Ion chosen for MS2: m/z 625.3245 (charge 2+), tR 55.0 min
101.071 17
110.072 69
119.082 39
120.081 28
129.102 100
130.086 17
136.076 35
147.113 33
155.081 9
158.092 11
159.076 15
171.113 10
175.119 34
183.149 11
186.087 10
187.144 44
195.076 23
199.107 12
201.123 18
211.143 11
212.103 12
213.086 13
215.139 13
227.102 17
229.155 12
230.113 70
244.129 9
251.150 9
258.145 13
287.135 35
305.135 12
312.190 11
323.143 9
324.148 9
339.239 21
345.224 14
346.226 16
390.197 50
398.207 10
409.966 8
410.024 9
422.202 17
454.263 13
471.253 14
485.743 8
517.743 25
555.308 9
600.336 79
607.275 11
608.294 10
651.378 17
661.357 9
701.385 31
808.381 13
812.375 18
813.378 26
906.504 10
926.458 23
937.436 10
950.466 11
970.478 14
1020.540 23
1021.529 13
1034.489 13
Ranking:
1. TQGYVTPIKDQ (high, 99%)
Modifications: none
Formula: C55H88N14O19
Calculated mass: 1248.6350 Da
Explained intensity: 31%
Bonds covered: 5 of 10
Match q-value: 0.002
Neutral mass: 1248.634 Da
Termini: one end was not made by the enzyme
Order taken from the database: T1-Q2, Y4-V5, P7-I8, K9-Q11
Assigned peaks: 600.34: y5, 230.11: b2, 390.20: y3, 136.08: imm(Y), 287.14: b3, 701.39: y6, 1020.54: y9, 339.24: int PIK, 101.07: imm(Q), 213.09: b2-NH3, 454.26: int PIKD, 212.10: b2-H2O, 312.19: int TPI

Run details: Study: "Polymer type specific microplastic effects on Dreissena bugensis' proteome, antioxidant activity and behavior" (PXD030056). Taxonomy: Dreissena rostriformis bugensis. Experimental condition: material: digestive gland. The enzyme used for digestion was trypsin. Recorded on Q Exactive HF-X.